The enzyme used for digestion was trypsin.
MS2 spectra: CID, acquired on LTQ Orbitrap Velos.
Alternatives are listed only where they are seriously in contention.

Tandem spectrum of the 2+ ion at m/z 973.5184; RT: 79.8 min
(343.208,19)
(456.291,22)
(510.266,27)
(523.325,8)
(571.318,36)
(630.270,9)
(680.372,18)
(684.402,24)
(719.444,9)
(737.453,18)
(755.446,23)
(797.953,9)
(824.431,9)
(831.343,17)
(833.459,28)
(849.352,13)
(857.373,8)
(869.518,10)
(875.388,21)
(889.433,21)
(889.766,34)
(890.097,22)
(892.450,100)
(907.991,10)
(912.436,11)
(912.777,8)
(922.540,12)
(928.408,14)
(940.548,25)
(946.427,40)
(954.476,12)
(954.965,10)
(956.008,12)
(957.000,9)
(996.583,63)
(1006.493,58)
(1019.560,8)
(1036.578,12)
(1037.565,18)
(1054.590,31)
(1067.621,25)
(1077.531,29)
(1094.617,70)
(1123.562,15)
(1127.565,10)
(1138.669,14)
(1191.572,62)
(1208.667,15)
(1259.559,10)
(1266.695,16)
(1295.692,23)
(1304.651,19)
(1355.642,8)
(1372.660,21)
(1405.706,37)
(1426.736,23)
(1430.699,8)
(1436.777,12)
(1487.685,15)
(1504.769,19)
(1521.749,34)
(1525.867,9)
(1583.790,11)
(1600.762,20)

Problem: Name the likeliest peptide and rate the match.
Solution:
- LGATVVTLNANPDGLFTSR | 0.99

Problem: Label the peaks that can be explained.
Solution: y8 (892.45), y11 (1191.57), y9 (1006.49), y13 (1405.71), b11 (1054.59), y10 (1077.53), y4 (510.27), b10 (940.55), y12 (1304.65), y14 (1504.77), b11-NH3 (1037.57), b8-H2O (737.45), y6 (680.37), b15 (1436.78), b10-H2O (922.54), b11-H2O (1036.58), b6-H2O (523.33)

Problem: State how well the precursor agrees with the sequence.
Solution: The calculated value is m/z 973.5207, and the resulting error is -2.4 ppm.

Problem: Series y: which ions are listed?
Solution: y4, y6, y8, y9, y10, y11, y12, y13 and y14.

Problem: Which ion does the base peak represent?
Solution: The ion at m/z 892.450 is y8, corresponding to the last 8 residues (PDGLFTSR), charge 1+.